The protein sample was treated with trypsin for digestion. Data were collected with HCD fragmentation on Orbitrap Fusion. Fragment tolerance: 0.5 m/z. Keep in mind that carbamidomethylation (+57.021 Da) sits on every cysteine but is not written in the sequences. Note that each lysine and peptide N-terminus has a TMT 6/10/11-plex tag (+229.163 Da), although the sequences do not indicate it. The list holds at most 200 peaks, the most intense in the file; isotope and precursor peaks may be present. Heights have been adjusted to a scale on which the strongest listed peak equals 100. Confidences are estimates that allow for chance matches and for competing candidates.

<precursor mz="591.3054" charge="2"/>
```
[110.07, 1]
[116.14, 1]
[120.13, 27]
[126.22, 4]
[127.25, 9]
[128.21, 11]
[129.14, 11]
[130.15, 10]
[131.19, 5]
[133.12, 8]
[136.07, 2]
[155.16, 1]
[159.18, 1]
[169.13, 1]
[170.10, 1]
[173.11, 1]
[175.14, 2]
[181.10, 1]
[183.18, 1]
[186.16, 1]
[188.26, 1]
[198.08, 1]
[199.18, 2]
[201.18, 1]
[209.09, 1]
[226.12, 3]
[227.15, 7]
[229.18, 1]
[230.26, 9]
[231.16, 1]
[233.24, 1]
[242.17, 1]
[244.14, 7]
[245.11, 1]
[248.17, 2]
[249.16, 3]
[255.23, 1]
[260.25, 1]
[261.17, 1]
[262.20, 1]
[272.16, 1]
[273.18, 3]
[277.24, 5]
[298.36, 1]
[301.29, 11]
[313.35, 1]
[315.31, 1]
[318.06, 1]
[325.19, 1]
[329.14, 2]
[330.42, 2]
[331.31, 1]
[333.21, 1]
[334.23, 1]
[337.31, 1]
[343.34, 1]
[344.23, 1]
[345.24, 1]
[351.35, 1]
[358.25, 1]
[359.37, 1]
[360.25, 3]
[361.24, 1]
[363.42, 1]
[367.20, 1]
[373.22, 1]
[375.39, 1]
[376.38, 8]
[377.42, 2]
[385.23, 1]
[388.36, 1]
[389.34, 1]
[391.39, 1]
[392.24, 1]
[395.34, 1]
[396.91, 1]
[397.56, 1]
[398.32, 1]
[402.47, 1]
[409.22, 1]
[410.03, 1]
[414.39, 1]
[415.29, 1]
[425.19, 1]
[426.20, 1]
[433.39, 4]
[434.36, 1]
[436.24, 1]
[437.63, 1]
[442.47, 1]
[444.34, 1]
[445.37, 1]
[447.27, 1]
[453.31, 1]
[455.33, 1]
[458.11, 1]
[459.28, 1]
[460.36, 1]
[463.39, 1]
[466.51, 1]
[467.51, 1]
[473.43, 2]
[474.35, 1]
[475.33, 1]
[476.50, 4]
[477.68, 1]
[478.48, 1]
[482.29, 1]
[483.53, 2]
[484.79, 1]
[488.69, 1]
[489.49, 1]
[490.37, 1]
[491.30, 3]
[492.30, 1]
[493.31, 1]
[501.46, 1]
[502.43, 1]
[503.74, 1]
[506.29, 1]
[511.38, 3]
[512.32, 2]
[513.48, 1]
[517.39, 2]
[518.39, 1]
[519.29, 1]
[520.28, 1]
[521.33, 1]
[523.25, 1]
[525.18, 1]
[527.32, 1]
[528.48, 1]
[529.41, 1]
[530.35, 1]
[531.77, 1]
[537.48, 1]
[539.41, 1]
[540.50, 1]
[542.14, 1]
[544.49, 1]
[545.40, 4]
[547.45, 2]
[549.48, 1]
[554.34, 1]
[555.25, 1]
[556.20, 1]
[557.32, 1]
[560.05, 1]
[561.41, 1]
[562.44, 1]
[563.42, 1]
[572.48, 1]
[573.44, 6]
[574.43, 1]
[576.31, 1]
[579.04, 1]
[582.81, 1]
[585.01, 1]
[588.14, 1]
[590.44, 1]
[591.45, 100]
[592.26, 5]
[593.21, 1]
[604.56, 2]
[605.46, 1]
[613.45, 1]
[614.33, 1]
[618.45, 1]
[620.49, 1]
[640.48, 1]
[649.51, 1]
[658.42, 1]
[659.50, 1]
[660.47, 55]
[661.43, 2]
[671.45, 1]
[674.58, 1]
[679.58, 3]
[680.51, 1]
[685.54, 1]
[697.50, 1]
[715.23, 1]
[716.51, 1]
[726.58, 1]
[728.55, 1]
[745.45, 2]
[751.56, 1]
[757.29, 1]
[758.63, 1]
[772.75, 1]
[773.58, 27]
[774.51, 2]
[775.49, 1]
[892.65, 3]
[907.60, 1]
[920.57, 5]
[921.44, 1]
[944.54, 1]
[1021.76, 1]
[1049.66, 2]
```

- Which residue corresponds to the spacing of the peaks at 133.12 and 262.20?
  The observed gap, 129.08, agrees with the residue mass of glutamate (E), 129.04.

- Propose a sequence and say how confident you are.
  APFDLFEN
Posterior probability: 0.99

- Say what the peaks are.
  - F immonium, 120.13
- y1, 133.12
- y2-H2O, 244.14
- y2, 262.20
- a1, 273.18
- b1, 301.29
- b2, 398.32
- a3, 517.39
- b3, 545.40
- b4, 660.47
- b4 isotope, 661.43
- b5, 773.58
- b5 isotope, 774.51
- b6, 920.57
- b6 isotope, 921.44
- b7, 1049.66

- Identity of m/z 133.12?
  m/z: 133.12 | Ion: y1 | Description: the last residue (N), charge 1+

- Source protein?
  Heat shock protein HSP 90-alpha (HSP90AA1, P07900), residues 347 to 354 (not unique: other genes encoding it, 2).

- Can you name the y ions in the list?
  y1 and y2.